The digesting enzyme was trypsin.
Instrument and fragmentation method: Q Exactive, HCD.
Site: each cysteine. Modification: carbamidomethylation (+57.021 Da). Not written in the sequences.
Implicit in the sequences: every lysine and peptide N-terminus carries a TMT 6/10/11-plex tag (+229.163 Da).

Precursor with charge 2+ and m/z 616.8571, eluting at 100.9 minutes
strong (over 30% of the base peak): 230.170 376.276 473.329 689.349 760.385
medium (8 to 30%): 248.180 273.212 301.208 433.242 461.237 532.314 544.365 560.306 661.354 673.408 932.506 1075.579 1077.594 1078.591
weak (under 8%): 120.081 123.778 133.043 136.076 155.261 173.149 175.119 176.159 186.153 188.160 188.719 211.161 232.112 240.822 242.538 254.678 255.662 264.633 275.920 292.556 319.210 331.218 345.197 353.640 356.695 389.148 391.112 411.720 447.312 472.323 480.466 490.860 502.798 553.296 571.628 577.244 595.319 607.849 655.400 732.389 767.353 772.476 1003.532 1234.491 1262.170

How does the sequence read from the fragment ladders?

With a charge of 2+, the precursor at m/z 616.8571 amounts to 1231.700 Da as a neutral molecule.

y series, reading in from the C-terminus, initial value water plus a proton (19.018):
y1 376.276: +357.258 = K(+229.16)
y2 473.329: +97.053 = P
y3 544.365: +71.036 = A
y4 673.408: +129.043 = E
y5 772.476: +99.068 = V
y6 932.506: +160.030 = C(+57.02)
What remains between the final y ion and the whole peptide (MH+)? 300.20 = A with the terminal +229.16

b ions, from the N-terminus, starting at a proton (1.007):
b1 301.208: +300.201 = A with the terminal +229.16
b2 461.237: +160.029 = C(+57.02)
b3 560.306: +99.069 = V
b4 689.349: +129.043 = E
b5 760.385: +71.036 = A
Gap between the last b ion and the whole peptide (MH+, less water): 454.31 = a gap that fits K(+229.16) + P (order open)

The assignment is ACVEAPK, and calculation gives its mass as 1231.700 Da.

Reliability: 99%
Fragment ions: 133.043 [imm. C(cam)], 230.170 [whole tag], 273.212 [a1], 301.208 [b1], 376.276 [y1], 389.148 [int CVE], 433.242 [a2], 461.237 [b2], 473.329 [y2], 532.314 [a3], 544.365 [y3], 560.306 [b3], 607.849 [precursor-18^2+], 655.400 [y4-18], 661.354 [a4], 673.408 [y4], 689.349 [b4], 732.389 [a5], 760.385 [b5], 772.476 [y5], 932.506 [y6]